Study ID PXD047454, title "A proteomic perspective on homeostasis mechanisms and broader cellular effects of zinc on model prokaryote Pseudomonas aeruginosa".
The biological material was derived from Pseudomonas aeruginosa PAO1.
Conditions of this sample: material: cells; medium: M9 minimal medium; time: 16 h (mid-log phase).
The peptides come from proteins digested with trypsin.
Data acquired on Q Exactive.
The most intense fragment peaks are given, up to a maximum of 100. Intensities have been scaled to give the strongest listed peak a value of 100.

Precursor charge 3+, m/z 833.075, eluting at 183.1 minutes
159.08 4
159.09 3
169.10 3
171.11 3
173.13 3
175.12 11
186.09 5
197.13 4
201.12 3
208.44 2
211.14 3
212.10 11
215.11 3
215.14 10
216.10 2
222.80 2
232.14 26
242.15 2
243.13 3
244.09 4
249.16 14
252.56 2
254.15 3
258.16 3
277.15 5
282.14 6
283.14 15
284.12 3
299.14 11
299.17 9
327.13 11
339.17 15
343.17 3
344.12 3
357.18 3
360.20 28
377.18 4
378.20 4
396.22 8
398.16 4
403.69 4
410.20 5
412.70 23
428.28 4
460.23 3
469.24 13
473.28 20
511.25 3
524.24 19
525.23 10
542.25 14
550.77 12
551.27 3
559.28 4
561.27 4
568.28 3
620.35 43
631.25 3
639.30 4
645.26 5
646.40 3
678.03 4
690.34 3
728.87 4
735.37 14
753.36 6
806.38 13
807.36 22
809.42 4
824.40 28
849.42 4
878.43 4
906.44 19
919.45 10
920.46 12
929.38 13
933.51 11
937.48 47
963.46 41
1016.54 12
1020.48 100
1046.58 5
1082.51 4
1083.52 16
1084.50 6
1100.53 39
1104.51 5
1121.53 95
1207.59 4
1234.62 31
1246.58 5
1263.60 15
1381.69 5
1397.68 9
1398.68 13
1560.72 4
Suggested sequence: QGLGADPNALYYITGGGNDFLQGR - 0.99
Mods: none
Calculated mass: 2496.2034 Da
Explained intensity: 83%
From protein: Esterase EstA (estA, O33407)
Residues: 154-177
Precursor neutral mass: 2496.203 Da
Fragment ions: TG internal 159.08, GL internal 171.11, y1 175.12, b2 186.09, IT-H2O internal 197.13, PN internal 212.10, y2-NH3 215.11, IT internal 215.14, TGG internal 216.10, y2 232.14, LQ internal 242.15, GAD internal 244.09, LY-CO internal 249.16, LY internal 277.15, b3-NH3 282.14, PNA internal 283.14, ADP internal 284.12, YY-CO internal 299.14, b3 299.17, YY internal 327.13, b4-NH3 339.17, y3-NH3 343.17, GGND internal 344.12, LGAD internal 357.18, y3 360.20, YIT internal 378.20, PNAL internal 396.22, ADPN internal 398.16, b5-NH3 410.20, y4 473.28, ALYY internal 511.25, b6-H2O 524.24, b6-NH3 525.23, b6 542.25, PNALY internal 559.28, y11^2 561.27, y5 620.35, b7 639.30, y13-H2O^2 690.34, y6 735.37, b8 753.36, b9-H2O 806.38, b9-NH3 807.36, b9 824.40, y7 849.42, y8 906.44, b10-H2O 919.45, b10-NH3 920.46, b10 937.48, y9 963.46, y10 1020.48, b11-H2O 1082.51, b11-NH3 1083.52, b11 1100.53, y11-NH3 1104.51, y11 1121.53, y12 1234.62, b12-NH3 1246.58, b12 1263.60, y13 1397.68, y13+i 1398.68, y14 1560.72